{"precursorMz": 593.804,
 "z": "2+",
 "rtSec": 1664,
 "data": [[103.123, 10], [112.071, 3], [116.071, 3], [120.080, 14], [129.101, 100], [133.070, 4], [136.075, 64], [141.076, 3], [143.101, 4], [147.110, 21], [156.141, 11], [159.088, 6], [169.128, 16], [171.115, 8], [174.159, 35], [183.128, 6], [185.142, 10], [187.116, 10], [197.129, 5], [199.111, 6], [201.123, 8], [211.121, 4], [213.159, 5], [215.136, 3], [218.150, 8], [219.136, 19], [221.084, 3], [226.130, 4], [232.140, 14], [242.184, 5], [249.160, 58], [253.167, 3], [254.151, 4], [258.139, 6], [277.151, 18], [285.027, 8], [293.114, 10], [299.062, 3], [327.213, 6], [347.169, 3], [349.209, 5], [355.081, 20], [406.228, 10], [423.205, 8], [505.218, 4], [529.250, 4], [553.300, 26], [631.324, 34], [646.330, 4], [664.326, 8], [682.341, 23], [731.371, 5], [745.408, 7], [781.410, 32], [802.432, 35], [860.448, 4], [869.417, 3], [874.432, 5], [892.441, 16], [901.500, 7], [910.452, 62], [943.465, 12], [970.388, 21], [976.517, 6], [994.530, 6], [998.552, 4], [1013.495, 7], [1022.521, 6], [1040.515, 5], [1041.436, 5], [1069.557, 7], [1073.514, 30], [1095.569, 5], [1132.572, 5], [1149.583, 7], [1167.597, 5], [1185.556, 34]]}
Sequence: IYEVEFGTTK (confidence 99%)
PTMs: none
Theoretical neutral mass: 1185.5918 Da
Matched intensity: 48%
Backbone bonds with an ion: 8 of 9
Order not shown by the fragments: none
Fragment annotation: 120.080: Imm-F; 129.101: y1-H2O; 136.075: Imm-Y; 147.110: y1; 249.160: a2; 277.151: b2; 349.209: y3; 406.228: y4; 553.300: y5; 664.326: y6-H2O; 682.341: y6; 781.410: y7; 892.441: y8-H2O; 910.452: y8; 1073.514: y9

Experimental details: Peptides were produced with trypsin as the protease.